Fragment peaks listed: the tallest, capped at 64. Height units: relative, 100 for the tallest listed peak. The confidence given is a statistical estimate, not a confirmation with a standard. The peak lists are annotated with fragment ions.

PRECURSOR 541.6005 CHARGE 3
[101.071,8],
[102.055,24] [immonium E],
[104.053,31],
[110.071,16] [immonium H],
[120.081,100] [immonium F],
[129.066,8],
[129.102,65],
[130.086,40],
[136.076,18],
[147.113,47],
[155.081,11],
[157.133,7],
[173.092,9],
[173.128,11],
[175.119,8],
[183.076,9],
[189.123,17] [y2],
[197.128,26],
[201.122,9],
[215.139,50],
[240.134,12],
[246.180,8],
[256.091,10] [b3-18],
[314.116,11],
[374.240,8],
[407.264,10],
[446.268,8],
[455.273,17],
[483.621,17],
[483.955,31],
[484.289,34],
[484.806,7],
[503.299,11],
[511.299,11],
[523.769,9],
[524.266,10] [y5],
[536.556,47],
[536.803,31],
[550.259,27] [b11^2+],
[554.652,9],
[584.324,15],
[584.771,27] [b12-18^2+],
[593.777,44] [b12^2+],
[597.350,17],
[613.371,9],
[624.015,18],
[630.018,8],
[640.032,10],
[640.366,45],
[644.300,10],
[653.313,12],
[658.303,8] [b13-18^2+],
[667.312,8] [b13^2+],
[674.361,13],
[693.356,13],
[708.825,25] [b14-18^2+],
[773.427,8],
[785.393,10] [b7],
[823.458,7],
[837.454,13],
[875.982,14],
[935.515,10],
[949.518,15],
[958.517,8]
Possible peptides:
1. GSEKFVHGAADSFTVA (90%)
Mods: none; Chemical formula: C72H107N19O24; Matched intensity: 27%; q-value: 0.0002; Measured neutral mass: 1621.780 Da

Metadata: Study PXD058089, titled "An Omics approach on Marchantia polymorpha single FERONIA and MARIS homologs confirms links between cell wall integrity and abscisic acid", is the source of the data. Sample: Marchantia polymorpha. Protein digestion was performed with trypsin. The spectra come from Q Exactive Plus, and fragmentation was by HCD.